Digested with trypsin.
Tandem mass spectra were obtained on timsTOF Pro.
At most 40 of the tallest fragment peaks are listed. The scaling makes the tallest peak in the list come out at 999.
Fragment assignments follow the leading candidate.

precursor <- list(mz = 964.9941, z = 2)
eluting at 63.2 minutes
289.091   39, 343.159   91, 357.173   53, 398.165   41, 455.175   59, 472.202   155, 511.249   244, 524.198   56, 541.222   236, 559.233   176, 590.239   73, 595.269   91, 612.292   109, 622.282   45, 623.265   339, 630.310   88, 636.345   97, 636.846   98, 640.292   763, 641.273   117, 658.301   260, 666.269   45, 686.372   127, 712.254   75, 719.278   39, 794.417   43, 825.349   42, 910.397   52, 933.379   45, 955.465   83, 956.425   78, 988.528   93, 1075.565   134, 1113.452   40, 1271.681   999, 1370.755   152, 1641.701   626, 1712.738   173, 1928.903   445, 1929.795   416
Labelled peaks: b3 (343.16) | internal-NLE (357.17) | b4-NH3 (455.18) | b4 (472.20) | b5-H2O (541.22) | b5 (559.23) | a6 (630.31) | y12++ (636.35) | y12++ iso1 (636.85) | b6-H2O (640.29) | b6-NH3 (641.27) | b6 (658.30) | y9 (988.53) | y10 (1075.57) | y12 (1271.68) | y13 (1370.76)
Match: DNLESVPVSTTVTQDVPK - 90%
Mods: none
Calculated mass: 1927.9739 Da
Apparently also in the isolation window: GC(+57.02)APGFEVDSPFC(+57.02)AQC(+57.02)K (2+), giving b6 (590.24) | y5 (666.27) | b7 (719.28) | b9 (933.38) | y14 (1641.70) | y15 (1712.74)